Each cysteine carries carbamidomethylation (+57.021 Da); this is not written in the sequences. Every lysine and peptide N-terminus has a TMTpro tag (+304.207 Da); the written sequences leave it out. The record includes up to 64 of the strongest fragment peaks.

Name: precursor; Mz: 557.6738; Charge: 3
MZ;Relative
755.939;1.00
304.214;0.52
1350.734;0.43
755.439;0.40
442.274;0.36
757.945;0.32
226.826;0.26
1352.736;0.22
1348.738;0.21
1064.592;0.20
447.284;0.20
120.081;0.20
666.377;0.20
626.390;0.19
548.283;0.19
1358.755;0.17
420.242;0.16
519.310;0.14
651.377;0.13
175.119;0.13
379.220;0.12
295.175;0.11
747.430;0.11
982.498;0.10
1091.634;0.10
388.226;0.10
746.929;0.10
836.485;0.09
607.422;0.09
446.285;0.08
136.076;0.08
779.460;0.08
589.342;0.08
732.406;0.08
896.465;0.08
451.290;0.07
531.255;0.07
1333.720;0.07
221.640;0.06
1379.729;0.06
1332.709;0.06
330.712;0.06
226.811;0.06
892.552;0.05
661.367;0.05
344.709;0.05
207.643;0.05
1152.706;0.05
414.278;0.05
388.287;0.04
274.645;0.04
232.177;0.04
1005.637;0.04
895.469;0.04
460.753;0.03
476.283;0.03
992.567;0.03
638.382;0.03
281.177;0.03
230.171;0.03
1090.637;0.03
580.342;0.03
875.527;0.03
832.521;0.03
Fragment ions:
175.12  y1+ +R
607.42  y2+ +K
304.21  y2++
892.55  y5+ +GLD
1005.64  y6+ +L
1152.71  y7+ +F
626.39  y8++ +V
420.24  b1+ +D
519.31  b2+ +V
666.38  b3+ +F
779.46  b4+ +L
836.49  b5+ +G
1064.59  b7+ +LD
875.53  y5-NH3+
638.38  a3+
120.08  F immonium
Putative IDs:
#1 DVFLGLDKR	99%
Mods: only the fixed ones
Calculated monoisotopic mass: 1670.0012 Da
Error: -1.0 ppm
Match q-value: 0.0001
Residues whose order the peaks leave open: L6-D7
Likely also present: HFVSYAIPFER/3 at m/z 557.30, with y4+ 548.28, b2+ 589.34, y5+ 661.37, y6+ 732.41, y7+ 895.47, y8+ 982.50

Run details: The digest was prepared with trypsin. The peptides were measured on Orbitrap Fusion Lumos.